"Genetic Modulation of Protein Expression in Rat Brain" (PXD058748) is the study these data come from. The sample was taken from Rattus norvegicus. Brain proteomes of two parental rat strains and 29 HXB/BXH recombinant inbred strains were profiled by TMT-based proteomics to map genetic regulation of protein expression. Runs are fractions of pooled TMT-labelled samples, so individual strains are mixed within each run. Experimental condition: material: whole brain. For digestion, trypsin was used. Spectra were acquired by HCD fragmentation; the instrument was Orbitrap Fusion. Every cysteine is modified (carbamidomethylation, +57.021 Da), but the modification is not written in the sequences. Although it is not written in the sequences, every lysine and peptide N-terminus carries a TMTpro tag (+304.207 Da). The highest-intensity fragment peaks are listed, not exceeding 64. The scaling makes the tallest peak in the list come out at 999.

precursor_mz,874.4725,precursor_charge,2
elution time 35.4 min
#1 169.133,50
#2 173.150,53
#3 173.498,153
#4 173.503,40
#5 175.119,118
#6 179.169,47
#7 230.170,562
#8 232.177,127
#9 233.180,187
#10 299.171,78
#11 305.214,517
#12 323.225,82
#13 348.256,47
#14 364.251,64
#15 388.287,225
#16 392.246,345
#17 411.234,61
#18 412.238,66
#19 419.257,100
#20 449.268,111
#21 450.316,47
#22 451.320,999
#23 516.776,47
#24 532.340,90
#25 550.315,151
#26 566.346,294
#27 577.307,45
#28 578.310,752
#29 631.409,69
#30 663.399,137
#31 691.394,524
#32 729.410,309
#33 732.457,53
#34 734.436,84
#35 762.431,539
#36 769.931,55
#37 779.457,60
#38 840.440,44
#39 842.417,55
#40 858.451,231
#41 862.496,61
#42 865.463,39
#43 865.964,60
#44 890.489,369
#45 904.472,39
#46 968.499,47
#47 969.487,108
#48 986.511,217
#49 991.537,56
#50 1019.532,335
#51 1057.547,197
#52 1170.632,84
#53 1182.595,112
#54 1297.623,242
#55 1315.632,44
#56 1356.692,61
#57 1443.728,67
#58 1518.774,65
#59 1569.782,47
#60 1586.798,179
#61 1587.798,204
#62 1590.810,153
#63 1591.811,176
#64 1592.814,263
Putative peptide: SGELAQEYDK
Chance of being right: 99%
PTMs: only the fixed ones; Elemental formula: C64[13C]14H124N14[15N]4O26; Calculated monoisotopic mass: 1746.9285 Da; Precursor mass error: +1.1 ppm; Backbone bonds with an ion: 9 of 9; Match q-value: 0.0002; Order taken from the database: none
Assigned peaks: 451.320 (y1), 566.346 (y2), 729.410 (y3), 858.451 (y4), 986.511 (y5), 1057.547 (y6), 1170.632 (y7), 1356.692 (y9), 392.246 (b1), 449.268 (b2), 578.310 (b3), 691.394 (b4), 762.431 (b5), 890.489 (b6), 1019.532 (b7), 1182.595 (b8), 1297.623 (b9), 840.440 (y4-H2O), 968.499 (y5-H2O), 969.487 (y5-NH3), 577.307 (y7-NH3^2), 364.251 (a1), 550.315 (a3), 663.399 (a4), 734.436 (a5), 862.496 (a6), 991.537 (a7), 865.463 (p-H2O^2), 865.964 (p-NH3^2), 305.214 (whole tag)